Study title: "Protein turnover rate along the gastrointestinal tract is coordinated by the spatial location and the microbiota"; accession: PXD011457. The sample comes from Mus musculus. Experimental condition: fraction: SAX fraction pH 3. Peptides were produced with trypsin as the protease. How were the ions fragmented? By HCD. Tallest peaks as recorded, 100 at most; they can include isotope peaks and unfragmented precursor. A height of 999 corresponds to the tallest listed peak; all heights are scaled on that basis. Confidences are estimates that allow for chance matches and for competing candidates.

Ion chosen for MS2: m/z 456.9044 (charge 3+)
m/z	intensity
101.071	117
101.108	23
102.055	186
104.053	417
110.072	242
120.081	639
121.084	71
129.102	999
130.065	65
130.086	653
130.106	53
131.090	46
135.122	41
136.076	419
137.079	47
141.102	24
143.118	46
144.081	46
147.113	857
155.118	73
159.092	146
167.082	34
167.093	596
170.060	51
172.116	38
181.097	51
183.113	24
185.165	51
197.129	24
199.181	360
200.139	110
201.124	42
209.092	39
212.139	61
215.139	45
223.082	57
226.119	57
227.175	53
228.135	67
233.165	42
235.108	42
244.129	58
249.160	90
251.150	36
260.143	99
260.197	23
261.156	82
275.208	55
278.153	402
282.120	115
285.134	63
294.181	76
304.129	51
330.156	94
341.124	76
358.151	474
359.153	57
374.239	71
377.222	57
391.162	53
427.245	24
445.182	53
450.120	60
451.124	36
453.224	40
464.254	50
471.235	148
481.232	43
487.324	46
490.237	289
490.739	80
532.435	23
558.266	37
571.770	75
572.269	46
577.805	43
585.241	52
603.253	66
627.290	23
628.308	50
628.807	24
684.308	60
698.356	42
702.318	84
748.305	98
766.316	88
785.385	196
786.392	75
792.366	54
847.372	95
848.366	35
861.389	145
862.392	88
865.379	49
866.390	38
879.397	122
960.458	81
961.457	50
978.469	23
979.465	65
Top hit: ILYH[+57.0215]SSFSVMK
Assignment confidence: 90%
Mods: carbamidomethylation on H4; Molecular formula: C63H97N15O17S; Calculated monoisotopic mass: 1367.6908 Da; Explained intensity: 63%; Backbone bonds with an ion: 9 of 10; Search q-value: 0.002; Protein match: Sulfotransferase 1 family member D1 (Sult1d1, Q3UZZ6); Protein positions: 223-233; Species: Mus musculus; Observed mass: 1367.691 Da; Order not shown by the fragments: S6-F7
Assigned peaks: 129.102 [y1-H2O]; 147.113 [y1]; 130.086 [y1-NH3]; 120.081 [immonium F]; 358.151 [int. YH[+57.0215]]; 136.076 [immonium Y]; 104.053 [immonium M]; 278.153 [y2]; 199.181 [a2]; 490.237 [y8++]; 110.072 [immonium H]; 785.385 [y7]; 471.235 [int. LYH[+57.0215]]; 282.120 [int. H[+57.0215]S]; 260.143 [y2-H2O]; 330.156 [int. YH[+57.0215]-CO]; 490.739 [y8++ isotope]; 786.392 [y7 isotope]; 571.770 [y9++]; 121.084 [immonium F isotope]; 979.465 [y8]; 359.153 [int. YH[+57.0215] isotope]; 377.222 [y3]; 227.175 [b2]; 445.182 [int. YH[+57.0215]S]; 130.106 [y1-H2O isotope]; 464.254 [y4]; 628.308 [y10++]; 137.079 [immonium Y isotope]; 572.269 [y9++ isotope]; 131.090 [y1-NH3 isotope]; 481.232 [y8-H2O++]; 235.108 [int. SF]; 698.356 [y6]; 558.266 [int. LYH[+57.0215]S]; 628.807 [y10++ isotope]; 101.108 [immonium K]